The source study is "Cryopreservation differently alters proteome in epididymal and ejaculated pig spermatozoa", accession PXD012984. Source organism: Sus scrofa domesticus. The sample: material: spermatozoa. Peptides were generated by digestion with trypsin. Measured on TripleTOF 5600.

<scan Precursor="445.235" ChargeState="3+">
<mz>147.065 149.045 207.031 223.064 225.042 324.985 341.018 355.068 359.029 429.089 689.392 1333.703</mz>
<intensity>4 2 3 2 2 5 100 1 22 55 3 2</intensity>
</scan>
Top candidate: M[Oxidation]C[Carbamidomethyl]LVEIEKAPK, probability 60%
Measured neutral mass: 1332.683 Da
Fragment assignments: no assignments